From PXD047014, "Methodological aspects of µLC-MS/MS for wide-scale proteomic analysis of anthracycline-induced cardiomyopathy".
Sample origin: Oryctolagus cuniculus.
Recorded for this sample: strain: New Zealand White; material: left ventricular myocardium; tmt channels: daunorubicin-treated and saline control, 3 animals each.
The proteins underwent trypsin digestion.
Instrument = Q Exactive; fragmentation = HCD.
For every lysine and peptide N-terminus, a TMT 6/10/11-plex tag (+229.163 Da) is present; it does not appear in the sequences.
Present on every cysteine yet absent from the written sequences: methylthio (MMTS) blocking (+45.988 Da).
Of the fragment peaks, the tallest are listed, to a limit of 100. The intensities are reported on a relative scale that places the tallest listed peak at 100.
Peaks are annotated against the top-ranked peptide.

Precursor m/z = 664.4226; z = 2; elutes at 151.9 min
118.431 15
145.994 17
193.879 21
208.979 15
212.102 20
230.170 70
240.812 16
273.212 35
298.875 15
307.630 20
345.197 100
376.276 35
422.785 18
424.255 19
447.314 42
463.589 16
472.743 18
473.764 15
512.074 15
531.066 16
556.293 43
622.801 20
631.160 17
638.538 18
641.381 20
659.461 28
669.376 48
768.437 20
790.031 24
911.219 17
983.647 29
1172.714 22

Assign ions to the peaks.
376.276 [y1 +K] | 447.314 [y2 +A] | 659.461 [y4 +VI] | 983.647 [y7 +PNI] | 345.197 [b1 +D] | 556.293 [b3 +PN] | 669.376 [b4 +I] | 641.381 [a4] | 212.102 [internal PN] | 424.255 [internal PNIV] | 230.170 [tag ion]

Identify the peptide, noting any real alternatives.
DPNIVIAK, probability 99%

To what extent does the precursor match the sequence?
That is an error of +2.2 ppm, since the calculated m/z is 664.4211.

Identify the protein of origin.
Protein disulfide-isomerase (PDIA3, B7NZF1), residues 423 to 430.